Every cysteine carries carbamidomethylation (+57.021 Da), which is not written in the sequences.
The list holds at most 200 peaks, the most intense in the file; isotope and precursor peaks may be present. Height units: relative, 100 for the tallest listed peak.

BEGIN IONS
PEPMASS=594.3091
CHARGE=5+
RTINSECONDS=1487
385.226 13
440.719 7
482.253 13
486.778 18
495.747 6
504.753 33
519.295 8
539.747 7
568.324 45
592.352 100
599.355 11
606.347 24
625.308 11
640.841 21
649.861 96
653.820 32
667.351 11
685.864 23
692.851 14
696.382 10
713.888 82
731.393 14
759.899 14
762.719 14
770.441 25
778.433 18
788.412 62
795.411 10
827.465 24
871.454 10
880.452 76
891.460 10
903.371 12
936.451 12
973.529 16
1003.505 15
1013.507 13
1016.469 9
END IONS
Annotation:
mz,ion
385.226,y3
599.355,y5
827.465,y7
606.347,y11^2+
649.861,y12^2+
731.393,y13^2+
759.899,y14^2+
788.412,y15^2+
880.452,y17^2+
795.411,y22^3+
871.454,y17-H2O^2+
Leading candidate: SLPNATVM[+15.9949]IHQPSGGYSGQAKDITIHTK - fairly high
PTMs: oxidation on M8 | Elemental formula: C128H207N37O42S | Mass error: +5.8 ppm | Bond coverage: 10 of 27 | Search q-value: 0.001

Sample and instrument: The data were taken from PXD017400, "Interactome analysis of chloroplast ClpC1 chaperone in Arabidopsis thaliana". The biological source of the sample is Arabidopsis thaliana. Sample conditions: material: rosette leaf, StrepTactin affinity eluate. The digestion used trypsin. The mass spectrometer was Q Exactive.